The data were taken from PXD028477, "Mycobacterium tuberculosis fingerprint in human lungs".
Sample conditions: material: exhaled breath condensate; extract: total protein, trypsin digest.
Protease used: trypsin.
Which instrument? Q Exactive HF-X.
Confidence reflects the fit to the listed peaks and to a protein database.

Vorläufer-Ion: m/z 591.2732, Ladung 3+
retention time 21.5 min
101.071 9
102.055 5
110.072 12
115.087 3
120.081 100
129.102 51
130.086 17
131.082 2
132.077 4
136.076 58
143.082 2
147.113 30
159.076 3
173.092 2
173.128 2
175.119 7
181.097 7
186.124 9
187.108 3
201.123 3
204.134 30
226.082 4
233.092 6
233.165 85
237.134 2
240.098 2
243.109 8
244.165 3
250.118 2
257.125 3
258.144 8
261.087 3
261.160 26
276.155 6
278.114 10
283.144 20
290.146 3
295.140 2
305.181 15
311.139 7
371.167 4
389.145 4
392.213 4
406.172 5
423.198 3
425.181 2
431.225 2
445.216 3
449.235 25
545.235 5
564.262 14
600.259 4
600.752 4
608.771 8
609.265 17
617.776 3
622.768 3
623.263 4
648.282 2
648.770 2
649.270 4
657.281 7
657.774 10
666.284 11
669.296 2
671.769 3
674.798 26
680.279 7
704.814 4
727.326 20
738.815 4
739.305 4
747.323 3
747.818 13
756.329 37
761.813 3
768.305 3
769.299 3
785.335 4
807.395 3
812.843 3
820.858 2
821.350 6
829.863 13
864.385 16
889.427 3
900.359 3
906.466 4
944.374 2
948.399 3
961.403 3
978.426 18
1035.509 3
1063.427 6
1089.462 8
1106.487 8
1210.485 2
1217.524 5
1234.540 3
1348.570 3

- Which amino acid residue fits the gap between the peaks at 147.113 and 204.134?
  Taking the difference yields 57.021, in agreement with glycine (G), residue mass 57.021.

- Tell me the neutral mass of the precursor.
  Computed: 1770.798 Da. Method: (m/z − 1.00728) × 3.

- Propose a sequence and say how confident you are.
    IFYNQQNHYDGSTGK 0.99

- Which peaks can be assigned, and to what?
  147.113 (y1) | 204.134 (y2) | 305.181 (y3) | 392.213 (y4) | 449.235 (y5) | 564.262 (y6) | 727.326 (y7) | 864.385 (y8) | 978.426 (y9) | 1106.487 (y10) | 1234.540 (y11) | 617.776 (y11²⁺) | 674.798 (y12²⁺) | 756.329 (y13²⁺) | 829.863 (y14²⁺) | 261.160 (b2) | 129.102 (y1-H2O) | 130.086 (y1-NH3) | 186.124 (y2-H2O) | 187.108 (y2-NH3) | 431.225 (y5-H2O) | 961.403 (y9-NH3) | 1089.462 (y10-NH3) | 545.235 (y10-NH3²⁺) | 1217.524 (y11-NH3) | 608.771 (y11-H2O²⁺) | 609.265 (y11-NH3²⁺) | 666.284 (y12-NH3²⁺) | 747.323 (y13-H2O²⁺) | 747.818 (y13-NH3²⁺) | 820.858 (y14-H2O²⁺) | 821.350 (y14-NH3²⁺) | 233.165 (a2) | 131.082 (int(TG-CO)) | 159.076 (int(TG)) | 243.109 (int(NQ)) | 250.118 (int(YN-CO)) | 257.125 (int(QQ)) | 278.114 (int(YN)) | 283.144 (int(FY-CO)) | 311.139 (int(FY)) | 371.167 (int(NQQ)) | 406.172 (int(YNQ)) | 425.181 (int(FYN)) | 101.071 (imm(Q)) | 110.072 (imm(H)) | 120.081 (imm(F)) | 136.076 (imm(Y))